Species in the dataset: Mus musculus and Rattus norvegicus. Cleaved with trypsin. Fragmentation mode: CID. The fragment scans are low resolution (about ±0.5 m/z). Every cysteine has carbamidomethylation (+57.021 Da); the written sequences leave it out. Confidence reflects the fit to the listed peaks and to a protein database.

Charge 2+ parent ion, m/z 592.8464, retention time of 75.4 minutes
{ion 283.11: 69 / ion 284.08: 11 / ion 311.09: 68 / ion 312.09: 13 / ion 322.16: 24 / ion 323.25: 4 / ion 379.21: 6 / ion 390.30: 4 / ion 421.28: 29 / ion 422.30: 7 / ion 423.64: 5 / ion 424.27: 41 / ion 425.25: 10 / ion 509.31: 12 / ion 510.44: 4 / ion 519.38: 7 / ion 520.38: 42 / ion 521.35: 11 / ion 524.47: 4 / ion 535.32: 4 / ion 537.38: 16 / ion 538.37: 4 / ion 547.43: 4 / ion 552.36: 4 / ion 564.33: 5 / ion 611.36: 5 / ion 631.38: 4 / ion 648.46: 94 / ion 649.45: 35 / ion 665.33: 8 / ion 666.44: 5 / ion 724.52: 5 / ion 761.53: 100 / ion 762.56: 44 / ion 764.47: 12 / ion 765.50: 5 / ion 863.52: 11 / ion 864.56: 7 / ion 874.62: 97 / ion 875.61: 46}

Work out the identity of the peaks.
761.53 [y6]; 874.62 [y7]; 648.46 [y5]; 283.11 [a2]; 311.09 [b2]; 875.61 [y7+i]; 762.56 [y6+i]; 520.38 [y4]; 424.27 [b3]; 649.45 [y5+i]; 421.28 [y3]; 322.16 [y2]; 537.38 [b4]; 509.31 [a4]; 764.47 [b6]; 521.35 [y4+i]; 863.52 [b7]; 425.25 [b3+i]; 665.33 [b5]; 422.30 [y3+i]; 864.56 [b7+i]; 765.50 [b6+i]; 538.37 [b4+i]; 631.38 [y5-17]

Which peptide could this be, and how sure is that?
FYIIQVVFR
Posterior probability: 99%

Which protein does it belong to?
Gap junction delta-2 protein (Gjd2, O54851, Mus musculus), residues 198 to 206 (shared; other genes: 2).

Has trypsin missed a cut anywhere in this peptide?
None present.

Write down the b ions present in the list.
b2, b3, b4, b5, b6 and b7.